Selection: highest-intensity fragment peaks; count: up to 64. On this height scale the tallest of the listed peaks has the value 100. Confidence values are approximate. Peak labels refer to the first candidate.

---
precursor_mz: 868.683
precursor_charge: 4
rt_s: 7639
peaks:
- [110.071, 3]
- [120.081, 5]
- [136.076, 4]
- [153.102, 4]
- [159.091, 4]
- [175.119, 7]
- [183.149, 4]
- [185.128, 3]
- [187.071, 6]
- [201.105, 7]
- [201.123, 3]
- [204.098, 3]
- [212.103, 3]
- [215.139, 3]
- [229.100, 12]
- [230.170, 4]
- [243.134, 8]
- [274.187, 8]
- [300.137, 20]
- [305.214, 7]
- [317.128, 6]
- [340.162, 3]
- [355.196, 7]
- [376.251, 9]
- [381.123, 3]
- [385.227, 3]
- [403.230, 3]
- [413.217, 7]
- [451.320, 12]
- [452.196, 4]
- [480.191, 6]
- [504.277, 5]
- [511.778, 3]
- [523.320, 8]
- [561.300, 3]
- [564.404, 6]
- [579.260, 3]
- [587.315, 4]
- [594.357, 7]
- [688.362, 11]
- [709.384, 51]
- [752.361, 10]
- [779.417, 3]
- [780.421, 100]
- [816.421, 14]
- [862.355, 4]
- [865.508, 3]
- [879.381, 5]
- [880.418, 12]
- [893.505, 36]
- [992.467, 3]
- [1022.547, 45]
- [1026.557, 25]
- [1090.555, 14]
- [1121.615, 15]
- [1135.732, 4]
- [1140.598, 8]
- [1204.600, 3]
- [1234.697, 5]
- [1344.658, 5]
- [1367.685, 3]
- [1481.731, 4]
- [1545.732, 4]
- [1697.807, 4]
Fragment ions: 120.081 imm. F, 175.119 y1, 185.128 internal-AL, 187.071 internal-AD, 201.105 internal-PM-CO, 201.123 internal-LS, 212.103 internal-NP, 215.139 internal-LE-CO, 229.100 internal-PM, 243.134 internal-LE, 274.187 y2, 300.137 internal-PMA, 305.214 intact tag, 376.251 b1, 403.230 y3, 504.277 y4, 523.320 b2, 587.315 y5-CH4SO, 594.357 b3, 688.362 y6-CH4SO, 709.384 b4, 752.361 y6, 780.421 b5, 816.421 y7-CH4SO, 865.508 a6, 880.418 y7, 893.505 b6, 1022.547 b7, 1026.557 y9-CH4SO, 1090.555 y9, 1121.615 b8, 1140.598 y10-CH4SO, 1204.600 y10, 1234.697 b9, 1344.658 y12-CH4SO, 1545.732 y14-CH4SO
Rank 1: [TMTpro]-AFADALEVIPMALSENSGM[Oxidation]NPIQTM[Oxidation]TEVR (70%) / [TMTpro]-AFADALEVIPM[Oxidation]ALSENSGMNPIQTM[Oxidation]TEVR (25%)
Positional isomers that this scan does not fully resolve.
Protein match: T-complex protein 1 subunit epsilon (Cct5, P80316) | Species: Mus musculus | Precursor neutral mass: 3470.703 Da

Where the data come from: Material from Mus musculus was analysed. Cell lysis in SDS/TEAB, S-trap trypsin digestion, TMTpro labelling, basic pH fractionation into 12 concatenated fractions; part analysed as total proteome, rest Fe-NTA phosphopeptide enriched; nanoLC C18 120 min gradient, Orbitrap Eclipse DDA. Sample details: material: chondrocytes; extract: total protein (unenriched); fraction: 06. The peptides come from proteins digested with trypsin.